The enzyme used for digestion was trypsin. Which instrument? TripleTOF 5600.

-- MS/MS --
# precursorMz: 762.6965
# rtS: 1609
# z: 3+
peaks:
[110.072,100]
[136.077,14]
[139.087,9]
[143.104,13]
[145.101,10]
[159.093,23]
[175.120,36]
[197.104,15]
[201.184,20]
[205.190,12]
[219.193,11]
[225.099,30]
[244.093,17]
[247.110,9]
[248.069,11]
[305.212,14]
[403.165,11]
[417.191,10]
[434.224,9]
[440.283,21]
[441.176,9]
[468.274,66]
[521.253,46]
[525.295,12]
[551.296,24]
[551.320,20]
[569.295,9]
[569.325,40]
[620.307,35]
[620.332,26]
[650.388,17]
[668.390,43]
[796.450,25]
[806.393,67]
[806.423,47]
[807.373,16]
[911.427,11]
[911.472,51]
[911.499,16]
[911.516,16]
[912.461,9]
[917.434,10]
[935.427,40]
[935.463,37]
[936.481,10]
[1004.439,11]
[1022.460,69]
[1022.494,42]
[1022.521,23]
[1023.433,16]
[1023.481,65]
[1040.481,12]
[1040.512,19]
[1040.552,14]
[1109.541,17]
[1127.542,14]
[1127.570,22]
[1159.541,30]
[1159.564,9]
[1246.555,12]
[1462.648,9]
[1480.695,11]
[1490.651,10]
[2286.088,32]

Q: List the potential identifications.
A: (itraq8)-YTVQDESHSEWVSC(cam)VR 0.99

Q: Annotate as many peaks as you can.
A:
  110.07 imm. H
  1022.46 y8
  806.39 y6
  468.27 b1
  1023.48 b6-NH3
  911.47 b5
  521.25 y4
  668.39 b3
  569.33 b2
  935.43 y7
  175.12 y1
  620.31 y5
  225.10 internal-SH
  1159.54 y9
  796.45 b4
  1022.52 b6-H2O
  159.09 imm. W
  440.28 a1
  551.32 b2-H2O
  1040.51 b6
  244.09 internal-QD
  650.39 b3-H2O
  1109.54 b7-H2O
  197.10 internal-SH-CO
  305.21 intact tag
  136.08 imm. Y
  1127.54 b7
  1246.56 y10
  1480.70 b10
  248.07 internal-SC(cam)
  917.43 y7-H2O
  1490.65 y12
  417.19 y3-NH3
  434.22 y3
  1462.65 b10-H2O

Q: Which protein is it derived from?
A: Small ribosomal subunit protein RACK1 (RACK1, A0ABI7Z9T3), residues 247 to 262.

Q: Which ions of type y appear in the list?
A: y1, y3, y4, y5, y6, y7, y8, y9, y10 and y12.

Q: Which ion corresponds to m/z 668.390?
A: For m/z 668.390, the assignment is b3: the first 3 residues (YTV), charge 1+.

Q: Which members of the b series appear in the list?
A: b1, b2, b3, b4, b5, b6, b7 and b10.